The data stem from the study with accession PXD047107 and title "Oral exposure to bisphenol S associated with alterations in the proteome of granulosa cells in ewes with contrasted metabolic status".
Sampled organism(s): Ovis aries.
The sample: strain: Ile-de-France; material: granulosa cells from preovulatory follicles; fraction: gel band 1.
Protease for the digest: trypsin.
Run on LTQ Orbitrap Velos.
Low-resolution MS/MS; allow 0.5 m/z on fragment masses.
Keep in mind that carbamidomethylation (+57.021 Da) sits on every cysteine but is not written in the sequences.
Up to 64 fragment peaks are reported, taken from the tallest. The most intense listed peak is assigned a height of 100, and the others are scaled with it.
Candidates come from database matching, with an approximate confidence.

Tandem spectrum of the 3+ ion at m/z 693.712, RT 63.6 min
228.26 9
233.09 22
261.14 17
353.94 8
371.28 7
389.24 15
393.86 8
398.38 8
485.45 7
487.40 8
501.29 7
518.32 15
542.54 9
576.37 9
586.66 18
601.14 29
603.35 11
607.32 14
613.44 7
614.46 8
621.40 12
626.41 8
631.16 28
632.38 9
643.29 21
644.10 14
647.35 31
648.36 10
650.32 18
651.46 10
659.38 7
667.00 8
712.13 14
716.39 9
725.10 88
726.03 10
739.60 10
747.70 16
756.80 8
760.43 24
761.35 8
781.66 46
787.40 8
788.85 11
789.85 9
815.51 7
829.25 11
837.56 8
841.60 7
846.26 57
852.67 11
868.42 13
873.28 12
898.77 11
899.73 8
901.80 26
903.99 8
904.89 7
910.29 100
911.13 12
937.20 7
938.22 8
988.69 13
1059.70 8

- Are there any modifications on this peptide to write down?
  No.

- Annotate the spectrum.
  a2 = 233.09, b2 = 261.14, b3-H2O = 371.28, b3 = 389.24, y4 = 487.40, b4-NH3 = 501.29, b4 = 518.32, y10²⁺ = 586.66, b10-H2O²⁺ or a5 = 603.35, y15³⁺ = 607.32, b5-H2O = 613.44, b5-NH3 = 614.46, b5 = 631.16, y11²⁺ = 643.29, y12²⁺ = 725.10, y13²⁺ = 781.66, y14²⁺ = 846.26, y15²⁺ = 910.29

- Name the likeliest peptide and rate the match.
  FLQEIYNSNNQKIINLK
Probability correct: 0.99

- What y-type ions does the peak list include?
  y4, y10, y11, y12, y13, y14 and y15.

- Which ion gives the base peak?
  m/z 910.29 is y15²⁺: the last 15 residues (QEIYNSNNQKIINLK), charge 2+.

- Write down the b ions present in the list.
  b2, b3, b4 and b5.

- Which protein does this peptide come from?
  Fibrinogen gamma chain (JEQ12_007052, A0A835ZR75), residues 183 to 199 (shared; other genes: 1).